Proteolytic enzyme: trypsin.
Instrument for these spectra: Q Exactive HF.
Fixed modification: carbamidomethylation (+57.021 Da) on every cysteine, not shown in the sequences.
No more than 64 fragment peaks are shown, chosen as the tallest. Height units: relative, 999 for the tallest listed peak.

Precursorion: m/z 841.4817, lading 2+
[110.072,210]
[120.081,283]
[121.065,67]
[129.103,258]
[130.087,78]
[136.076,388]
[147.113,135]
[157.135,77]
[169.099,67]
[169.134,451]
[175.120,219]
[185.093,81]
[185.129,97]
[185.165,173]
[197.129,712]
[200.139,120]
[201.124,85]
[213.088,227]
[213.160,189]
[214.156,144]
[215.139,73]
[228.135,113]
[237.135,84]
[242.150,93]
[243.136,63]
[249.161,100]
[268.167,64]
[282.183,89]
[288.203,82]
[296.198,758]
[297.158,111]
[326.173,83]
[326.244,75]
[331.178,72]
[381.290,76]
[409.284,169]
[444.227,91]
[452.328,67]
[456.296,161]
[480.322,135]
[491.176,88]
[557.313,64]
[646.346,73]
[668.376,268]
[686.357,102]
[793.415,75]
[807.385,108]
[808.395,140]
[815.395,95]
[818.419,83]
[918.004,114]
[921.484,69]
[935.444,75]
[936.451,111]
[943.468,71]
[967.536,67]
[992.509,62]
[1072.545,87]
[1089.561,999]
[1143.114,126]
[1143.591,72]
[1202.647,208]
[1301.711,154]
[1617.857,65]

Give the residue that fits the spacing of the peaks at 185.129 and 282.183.
The residue matching the gap of 97.054 is proline (P), residue mass 97.053.

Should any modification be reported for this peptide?
Nope.

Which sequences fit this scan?
1) LAPVVIPAQFLEEQK, probability 99%

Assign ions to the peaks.
147.113 (y1); 646.346 (y5); 793.415 (y6); 921.484 (y7); 992.509 (y8); 1089.561 (y9); 1202.647 (y10); 1301.711 (y11); 185.129 (b2); 282.183 (b3); 480.322 (b5); 129.103 (y1-H2O); 130.087 (y1-NH3); 1072.545 (y9-NH3); 157.135 (a2); 452.328 (a5); 268.167 (int. APV); 296.198 (int. PVV); 297.158 (int. PAQ); 409.284 (int. PVVI); 444.227 (int. PAQF); 557.313 (int. PAQFL); 686.357 (int. PAQFLE); 120.081 (F immonium)